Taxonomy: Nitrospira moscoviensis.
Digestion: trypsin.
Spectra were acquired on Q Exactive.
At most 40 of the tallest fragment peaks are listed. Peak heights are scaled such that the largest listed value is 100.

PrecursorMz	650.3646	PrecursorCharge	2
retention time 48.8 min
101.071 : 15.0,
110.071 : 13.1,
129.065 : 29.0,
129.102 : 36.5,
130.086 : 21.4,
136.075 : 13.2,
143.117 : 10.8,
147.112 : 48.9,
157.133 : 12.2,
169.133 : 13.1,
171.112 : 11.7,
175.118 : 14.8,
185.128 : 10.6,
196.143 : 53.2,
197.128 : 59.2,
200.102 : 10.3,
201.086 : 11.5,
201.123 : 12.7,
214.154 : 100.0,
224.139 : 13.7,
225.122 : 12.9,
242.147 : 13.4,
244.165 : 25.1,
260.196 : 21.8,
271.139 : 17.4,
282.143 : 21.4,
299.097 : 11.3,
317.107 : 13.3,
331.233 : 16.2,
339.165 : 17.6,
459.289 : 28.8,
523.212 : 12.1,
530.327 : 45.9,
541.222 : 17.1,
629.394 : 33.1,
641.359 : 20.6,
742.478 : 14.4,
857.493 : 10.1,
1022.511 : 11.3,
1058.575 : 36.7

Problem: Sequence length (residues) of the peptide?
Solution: 14 amino acid residues.

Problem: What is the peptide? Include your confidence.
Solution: QIGGSDLVAGAAIK, 0.99

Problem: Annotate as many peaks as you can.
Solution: a1 (101.071), int. AG (129.065), y1-H2O (129.102), y1-NH3 (130.086), int. IG-CO (143.117), y1 (147.112), int. AI-CO (157.133), int. IG (171.112), int. AI (185.128), int. AGA (200.102), a2 (214.154), b2-H2O (224.139), b2-NH3 (225.122), b2 (242.147), y2 (260.196), int. AGAA (271.139), b3-NH3 (282.143), int. GGSD (317.107), y3 (331.233), b4-NH3 (339.165), y5 (459.289), y6 (530.327), b6-NH3 (541.222), y7 (629.394), precursor-H2O 2+ (641.359), y8 (742.478), y9 (857.493), b12-H2O (1022.511), y12 (1058.575)

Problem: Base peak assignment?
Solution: Peak m/z 214.154 -> a2: the first 2 residues (QI), charge 1+, minus CO.

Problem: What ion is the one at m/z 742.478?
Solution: That's y8 at m/z 742.478, in other words the last 8 residues (LVAGAAIK), charge 1+.

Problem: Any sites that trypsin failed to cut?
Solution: There are none.

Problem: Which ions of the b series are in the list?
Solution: b2.